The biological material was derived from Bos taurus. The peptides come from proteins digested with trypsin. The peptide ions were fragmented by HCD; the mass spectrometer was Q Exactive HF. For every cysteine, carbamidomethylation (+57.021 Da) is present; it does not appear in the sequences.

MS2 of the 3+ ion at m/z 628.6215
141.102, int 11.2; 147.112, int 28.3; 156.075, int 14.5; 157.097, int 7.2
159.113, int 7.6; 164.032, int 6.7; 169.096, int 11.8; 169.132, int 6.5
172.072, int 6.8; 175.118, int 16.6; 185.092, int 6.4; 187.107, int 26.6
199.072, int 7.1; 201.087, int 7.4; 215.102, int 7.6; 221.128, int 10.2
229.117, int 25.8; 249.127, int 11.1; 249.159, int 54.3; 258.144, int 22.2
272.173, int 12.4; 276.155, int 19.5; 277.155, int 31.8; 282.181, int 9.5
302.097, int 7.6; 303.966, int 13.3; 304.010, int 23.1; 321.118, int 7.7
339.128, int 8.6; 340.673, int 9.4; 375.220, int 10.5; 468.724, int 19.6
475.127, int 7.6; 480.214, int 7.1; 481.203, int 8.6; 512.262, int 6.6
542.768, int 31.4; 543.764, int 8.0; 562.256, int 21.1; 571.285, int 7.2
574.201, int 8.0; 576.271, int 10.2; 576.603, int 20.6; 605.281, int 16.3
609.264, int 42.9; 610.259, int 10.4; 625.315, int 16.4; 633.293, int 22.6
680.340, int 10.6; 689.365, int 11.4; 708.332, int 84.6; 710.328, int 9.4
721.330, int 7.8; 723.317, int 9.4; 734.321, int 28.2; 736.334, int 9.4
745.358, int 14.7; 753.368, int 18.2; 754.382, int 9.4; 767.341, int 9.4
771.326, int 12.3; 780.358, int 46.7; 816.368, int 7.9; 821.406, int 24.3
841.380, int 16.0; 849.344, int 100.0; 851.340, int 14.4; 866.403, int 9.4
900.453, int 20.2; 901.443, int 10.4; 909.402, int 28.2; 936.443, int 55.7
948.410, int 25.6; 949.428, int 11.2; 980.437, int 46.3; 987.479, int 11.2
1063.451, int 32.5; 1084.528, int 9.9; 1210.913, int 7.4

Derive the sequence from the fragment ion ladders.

At charge 3+, a precursor m/z of 628.6215 gives a neutral mass of 1882.843 Da.

y fragments, read from the C-terminus, starting with one water and one proton (19.018):
y1 147.112: +128.094 = K
y2 276.155: +129.043 = E
y3 375.220: +99.065 = V
y5 605.281: +230.061 = possibly D + D
y6 734.321: +129.040 = E
y7 849.344: +115.023 = D
y8 948.410: +99.066 = V
y9 1063.451: +115.041 = D
From the last y ion to the whole peptide (MH+): 820.40 = an unresolved gap

Stepping through the b ions from the N-terminus, beginning from a proton (1.007):
b2 229.117: +228.110 = tentatively D + L/I, or E + V, or M + P, order unknown
b4 481.203: +252.086 = tentatively D + H, order unknown
b(n) 609.264: +128.061 = tentatively Q, or A + G, order unknown
b(n) 708.332: +99.068 = V
b(n) 821.406: +113.074 = L/I
b(n) 936.443: +115.037 = D

What the steps support is <228.110><252.086><128.061>VLDVDE<230.061>VEK; they leave the rest open. Read L as L or I.

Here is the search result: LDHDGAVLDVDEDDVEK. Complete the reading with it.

- LD: calculated 228.111, observed 228.110
- HD: calculated 252.086, observed 252.086
- GA: calculated 128.059, observed 128.061
- DD: calculated 230.054, observed 230.061
Whole peptide: calculated 1882.843 Da, measured 1882.843.

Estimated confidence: 0.99
Matched peaks: 147.112 (y1); 229.117 (b2); 258.144 (y2-H2O); 276.155 (y2); 375.220 (y3); 468.724 (b9++); 475.127 (internal DEDD); 481.203 (b4); 605.281 (y5); 609.264 (b6); 708.332 (b7); 734.321 (y6); 821.406 (b8); 849.344 (y7); 936.443 (b9); 948.410 (y8); 1063.451 (y9)